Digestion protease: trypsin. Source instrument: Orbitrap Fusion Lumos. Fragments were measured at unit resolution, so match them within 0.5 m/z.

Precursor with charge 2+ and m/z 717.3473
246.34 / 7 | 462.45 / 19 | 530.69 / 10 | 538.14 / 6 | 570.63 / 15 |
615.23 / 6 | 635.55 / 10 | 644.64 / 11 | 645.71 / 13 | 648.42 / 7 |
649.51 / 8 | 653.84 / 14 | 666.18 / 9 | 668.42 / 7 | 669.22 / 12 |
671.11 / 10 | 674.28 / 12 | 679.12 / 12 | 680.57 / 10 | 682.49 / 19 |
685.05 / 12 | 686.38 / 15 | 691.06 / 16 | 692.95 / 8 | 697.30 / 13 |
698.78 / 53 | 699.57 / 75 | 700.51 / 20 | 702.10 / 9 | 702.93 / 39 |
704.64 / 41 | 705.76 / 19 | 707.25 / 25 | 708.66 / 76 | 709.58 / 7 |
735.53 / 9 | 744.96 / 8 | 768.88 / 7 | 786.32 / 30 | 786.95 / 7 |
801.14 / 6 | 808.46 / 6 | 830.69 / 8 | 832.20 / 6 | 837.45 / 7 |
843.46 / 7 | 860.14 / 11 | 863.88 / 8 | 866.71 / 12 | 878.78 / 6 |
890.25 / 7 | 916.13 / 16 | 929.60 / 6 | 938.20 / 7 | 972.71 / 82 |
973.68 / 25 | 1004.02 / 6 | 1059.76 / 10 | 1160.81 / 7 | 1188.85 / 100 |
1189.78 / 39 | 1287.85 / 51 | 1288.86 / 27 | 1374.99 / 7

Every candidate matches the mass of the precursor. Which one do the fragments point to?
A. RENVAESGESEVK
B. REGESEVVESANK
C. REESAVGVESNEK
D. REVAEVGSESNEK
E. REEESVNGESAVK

It's A: RENVAESGESEVK.

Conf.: firm
Marked peaks:
mz,ion
246.34,y2
462.45,y4
530.69,b10²⁺
570.63,b5
644.64,b12²⁺
648.42,y6
682.49,b6-NH3
699.57,b6
700.51,b6 M+1
708.66,prec-H2O²⁺
735.53,y7
972.71,b9
973.68,b9 M+1
1059.76,b10
1160.81,a11
1188.85,b11
1189.78,b11 M+1
1287.85,b12
1288.86,b12 M+1